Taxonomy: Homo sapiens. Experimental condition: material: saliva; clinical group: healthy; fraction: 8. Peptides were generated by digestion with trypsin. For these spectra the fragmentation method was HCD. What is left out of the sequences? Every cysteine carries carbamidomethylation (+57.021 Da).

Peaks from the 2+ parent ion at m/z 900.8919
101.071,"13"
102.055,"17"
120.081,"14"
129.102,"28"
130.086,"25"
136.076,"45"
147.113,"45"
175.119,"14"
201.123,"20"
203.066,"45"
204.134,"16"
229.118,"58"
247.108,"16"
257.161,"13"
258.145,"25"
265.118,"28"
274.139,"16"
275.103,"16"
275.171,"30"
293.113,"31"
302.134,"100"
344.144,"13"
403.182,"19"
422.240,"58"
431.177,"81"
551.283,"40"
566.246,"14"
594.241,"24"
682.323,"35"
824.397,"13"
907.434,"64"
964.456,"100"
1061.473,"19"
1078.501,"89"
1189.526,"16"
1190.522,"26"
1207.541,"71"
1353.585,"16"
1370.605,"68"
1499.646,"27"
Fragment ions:
147.11: y1 +K
275.17: y2 +Q
422.24: y3 +F
551.28: y4 +E
682.32: y5 +M
907.43: y7 +PQ
964.46: y8 +G
1078.50: y9 +N
1207.54: y10 +E
1370.61: y11 +Y
1499.65: y12 +E
203.07: b2 +SD
302.13: b3 +V
431.18: b4 +E
594.24: b5 +Y
129.10: y1-H2O
130.09: y1-NH3
257.16: y2-H2O
258.15: y2-NH3
1061.47: y9-NH3
1189.53: y10-H2O
1190.52: y10-NH3
1353.59: y11-NH3
274.14: a3
403.18: a4
566.25: a5
201.12: int VE-CO
229.12: int VE
265.12: int EY-CO
275.10: int EY-H2O
293.11: int EY
344.14: int DVE
101.07: imm. Q
102.06: imm. E
120.08: imm. F
136.08: imm. Y
Leading candidate: SDVEYENGPQMEFQK (almost certain)
Modifications: none; Theoretical neutral mass: 1799.7672 Da; Intensity explained: 96%; Bond coverage: 12 of 14; Protein's organism: Homo sapiens; Observed mass: 1799.769 Da